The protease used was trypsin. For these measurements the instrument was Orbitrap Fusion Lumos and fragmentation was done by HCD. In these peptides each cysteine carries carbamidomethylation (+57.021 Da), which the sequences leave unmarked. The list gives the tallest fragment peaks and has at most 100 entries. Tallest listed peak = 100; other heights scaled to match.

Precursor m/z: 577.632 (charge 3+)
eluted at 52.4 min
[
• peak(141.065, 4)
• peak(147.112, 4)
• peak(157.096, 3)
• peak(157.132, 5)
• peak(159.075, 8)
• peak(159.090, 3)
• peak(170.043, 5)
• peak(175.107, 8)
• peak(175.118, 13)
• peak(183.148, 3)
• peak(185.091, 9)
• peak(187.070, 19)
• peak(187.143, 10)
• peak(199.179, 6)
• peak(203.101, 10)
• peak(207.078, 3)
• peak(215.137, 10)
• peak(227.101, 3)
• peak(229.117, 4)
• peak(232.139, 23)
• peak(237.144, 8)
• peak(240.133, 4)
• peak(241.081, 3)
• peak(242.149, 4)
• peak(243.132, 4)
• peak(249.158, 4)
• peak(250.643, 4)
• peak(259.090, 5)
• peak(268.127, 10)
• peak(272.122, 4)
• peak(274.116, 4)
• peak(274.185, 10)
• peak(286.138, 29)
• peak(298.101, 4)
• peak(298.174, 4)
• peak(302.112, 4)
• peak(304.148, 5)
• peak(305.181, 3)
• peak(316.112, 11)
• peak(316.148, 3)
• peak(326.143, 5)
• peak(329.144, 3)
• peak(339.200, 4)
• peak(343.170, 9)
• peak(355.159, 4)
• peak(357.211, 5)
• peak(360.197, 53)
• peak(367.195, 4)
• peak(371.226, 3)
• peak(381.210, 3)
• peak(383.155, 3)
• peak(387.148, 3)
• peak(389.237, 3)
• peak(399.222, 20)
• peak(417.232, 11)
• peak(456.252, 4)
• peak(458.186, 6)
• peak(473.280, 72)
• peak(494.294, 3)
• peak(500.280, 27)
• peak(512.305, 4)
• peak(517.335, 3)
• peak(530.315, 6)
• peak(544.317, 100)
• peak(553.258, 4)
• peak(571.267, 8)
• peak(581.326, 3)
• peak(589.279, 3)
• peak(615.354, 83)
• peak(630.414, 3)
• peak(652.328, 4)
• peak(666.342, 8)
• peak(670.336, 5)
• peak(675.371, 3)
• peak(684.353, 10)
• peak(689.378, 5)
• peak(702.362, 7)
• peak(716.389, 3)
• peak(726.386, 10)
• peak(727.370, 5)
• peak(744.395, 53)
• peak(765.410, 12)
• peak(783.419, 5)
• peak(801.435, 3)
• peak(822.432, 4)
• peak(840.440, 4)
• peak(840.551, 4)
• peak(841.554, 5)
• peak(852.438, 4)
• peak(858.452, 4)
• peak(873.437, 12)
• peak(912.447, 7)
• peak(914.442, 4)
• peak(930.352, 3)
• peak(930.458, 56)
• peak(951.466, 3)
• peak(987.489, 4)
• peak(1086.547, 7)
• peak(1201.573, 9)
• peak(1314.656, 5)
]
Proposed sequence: TTTIIDGVGEEAAIQGR 0.99
Modifications: none; Chemical formula: C72H123N21O28; Monoisotopic mass: 1729.8846 Da; Matched intensity: 76%; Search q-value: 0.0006; Residues the ladder does not order: none
Matched peaks:
- 175.118: y1 +R
- 232.139: y2 +G
- 360.197: y3 +Q
- 473.280: y4 +I
- 237.144: y4^2+
- 544.317: y5 +A
- 615.354: y6 +A
- 744.395: y7 +E
- 873.437: y8 +E
- 930.458: y9 +G
- 1086.547: y11 +GV
- 1201.573: y12 +D
- 1314.656: y13 +I
- 203.101: b2 +TT
- 304.148: b3 +T
- 417.232: b4 +I
- 530.315: b5 +I
- 702.362: b7 +DG
- 801.435: b8 +V
- 858.452: b9 +G
- 987.489: b10 +E
- 343.170: y3-17
- 456.252: y4-17
- 726.386: y7-18
- 727.370: y7-17
- 912.447: y9-18
- 185.091: b2-18
- 286.138: b3-18
- 399.222: b4-18
- 512.305: b5-18
- 684.353: b7-18
- 783.419: b8-18
- 840.440: b9-18
- 175.107: a2
- 389.237: a4
- 157.096: internal-GV
- 159.075: internal-GE-28
- 187.070: internal-GE
- 187.143: internal-TI-28
- 215.137: internal-TI
- 229.117: internal-ID
- 241.081: internal-EE-18
- 242.149: internal-IQ
- 259.090: internal-EE
- 272.122: internal-DGV
- 298.101: internal-GEE-18
- 316.112: internal-GEE
- 329.144: internal-DGVG
- 387.148: internal-GEEA